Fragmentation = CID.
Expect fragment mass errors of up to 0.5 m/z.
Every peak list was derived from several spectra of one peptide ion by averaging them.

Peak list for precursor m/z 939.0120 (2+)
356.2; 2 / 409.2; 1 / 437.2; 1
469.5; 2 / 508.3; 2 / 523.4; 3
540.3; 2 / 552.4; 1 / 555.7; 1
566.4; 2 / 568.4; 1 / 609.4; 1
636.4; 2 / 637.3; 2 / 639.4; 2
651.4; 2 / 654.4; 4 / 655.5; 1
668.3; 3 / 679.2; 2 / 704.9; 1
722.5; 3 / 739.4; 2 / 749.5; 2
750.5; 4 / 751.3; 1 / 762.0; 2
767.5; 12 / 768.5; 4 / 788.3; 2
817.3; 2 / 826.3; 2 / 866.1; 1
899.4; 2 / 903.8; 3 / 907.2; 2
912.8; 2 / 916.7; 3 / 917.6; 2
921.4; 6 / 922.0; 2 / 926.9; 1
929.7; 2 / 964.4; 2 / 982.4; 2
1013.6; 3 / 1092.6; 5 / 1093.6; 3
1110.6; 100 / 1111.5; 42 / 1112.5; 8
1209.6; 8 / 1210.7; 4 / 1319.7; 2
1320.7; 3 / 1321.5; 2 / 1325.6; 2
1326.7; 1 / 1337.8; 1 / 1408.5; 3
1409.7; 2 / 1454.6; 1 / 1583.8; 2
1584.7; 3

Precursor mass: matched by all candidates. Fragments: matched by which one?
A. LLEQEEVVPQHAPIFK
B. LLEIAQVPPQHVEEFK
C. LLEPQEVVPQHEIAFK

Answer: B

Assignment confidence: 0.99
Peaks accounted for: 356.2: b3; 540.3: b5; 668.3: b6; 739.4: a7; 749.5: b7-H2O; 750.5: b7-NH3; 767.5: b7; 768.5: b7 13C; 788.3: y6; 899.4: y7-NH3; 1013.6: y8; 1092.6: y9-H2O; 1110.6: y9; 1111.5: y9 13C; 1320.7: y11-NH3; 1321.5: y11-NH3 13C; 1408.5: y12; 1409.7: y12 13C